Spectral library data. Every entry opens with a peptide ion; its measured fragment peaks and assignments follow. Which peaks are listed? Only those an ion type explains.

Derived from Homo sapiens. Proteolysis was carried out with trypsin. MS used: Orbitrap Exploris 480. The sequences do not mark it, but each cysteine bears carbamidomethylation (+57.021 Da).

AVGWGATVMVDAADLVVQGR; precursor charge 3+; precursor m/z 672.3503
459.268   100 = y4
558.338   86 = y5
786.447   65 = y7
724.378   32 = b8-H2O
143.118   30 = a2
1043.542   24 = y10
857.486   24 = y8
360.199   23 = y3
742.391   19 = b8
232.140   18 = y2
928.524   16 = y9
171.112   15 = b2
159.092   14 = imm. W
873.431   13 = b9
1344.637   12 = b14
258.109   11 = DAA internal
175.119   11 = y1
855.407   10 = b9-H2O
187.071   10 = DA internal
1087.537   10 = b11
346.144   10 = MVD internal
228.136   9 = b3
643.318   9 = b7
542.270   8 = b6
Confidence: confident